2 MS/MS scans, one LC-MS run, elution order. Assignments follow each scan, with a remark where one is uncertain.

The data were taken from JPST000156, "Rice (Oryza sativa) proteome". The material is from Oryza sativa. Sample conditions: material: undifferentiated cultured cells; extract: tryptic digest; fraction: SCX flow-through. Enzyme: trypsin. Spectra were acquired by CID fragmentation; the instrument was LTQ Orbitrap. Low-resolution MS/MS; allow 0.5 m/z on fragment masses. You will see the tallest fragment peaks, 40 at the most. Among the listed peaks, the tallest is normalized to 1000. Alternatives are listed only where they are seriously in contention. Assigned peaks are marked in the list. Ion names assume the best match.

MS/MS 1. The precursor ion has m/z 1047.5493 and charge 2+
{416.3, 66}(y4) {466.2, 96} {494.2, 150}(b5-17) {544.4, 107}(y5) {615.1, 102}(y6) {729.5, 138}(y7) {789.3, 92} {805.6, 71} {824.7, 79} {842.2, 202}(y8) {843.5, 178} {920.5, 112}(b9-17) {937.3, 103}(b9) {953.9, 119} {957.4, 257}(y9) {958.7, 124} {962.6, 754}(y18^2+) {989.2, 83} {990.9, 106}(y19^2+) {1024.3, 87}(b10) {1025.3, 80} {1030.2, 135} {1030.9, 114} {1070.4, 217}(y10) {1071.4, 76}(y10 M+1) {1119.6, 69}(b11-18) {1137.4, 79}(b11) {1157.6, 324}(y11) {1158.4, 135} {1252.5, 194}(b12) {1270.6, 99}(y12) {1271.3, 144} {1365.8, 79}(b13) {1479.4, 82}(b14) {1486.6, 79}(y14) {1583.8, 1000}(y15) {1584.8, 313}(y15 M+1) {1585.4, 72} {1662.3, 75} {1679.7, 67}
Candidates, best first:
1. IGPNEPSQ(+0.98)LSIDLNAQGLAR	90%
PTMs: deamidation on Q8
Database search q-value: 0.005
Order not fixed by the main ion series: P3-E5, S7-Q8, G17-R20

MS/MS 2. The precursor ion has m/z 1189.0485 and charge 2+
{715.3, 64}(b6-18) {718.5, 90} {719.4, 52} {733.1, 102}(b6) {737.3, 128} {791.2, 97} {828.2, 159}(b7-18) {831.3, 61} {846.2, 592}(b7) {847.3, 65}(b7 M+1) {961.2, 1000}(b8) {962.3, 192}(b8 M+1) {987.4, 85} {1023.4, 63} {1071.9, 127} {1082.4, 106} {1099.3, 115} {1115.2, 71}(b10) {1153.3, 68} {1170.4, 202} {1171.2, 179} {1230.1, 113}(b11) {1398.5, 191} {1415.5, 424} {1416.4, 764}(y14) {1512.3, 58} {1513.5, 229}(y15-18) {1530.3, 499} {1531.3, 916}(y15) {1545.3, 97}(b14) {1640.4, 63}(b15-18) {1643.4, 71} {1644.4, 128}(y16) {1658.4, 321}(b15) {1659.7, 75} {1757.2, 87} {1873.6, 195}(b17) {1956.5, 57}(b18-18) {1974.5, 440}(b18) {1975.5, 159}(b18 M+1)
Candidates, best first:
1. VC(+57.02)C(+57.02)LSIIDPGDSDIINTTPASQ(+0.98)	75%
2. VC(+57.02)C(+57.02)LSIIDPGDSDIINTTPASQ as its M+1 isotope	10%
Protein match: 60S ribosomal protein L30 (Os05g0490100, B9FKW1)
Location: 91-112
Protein's organism: Oryza sativa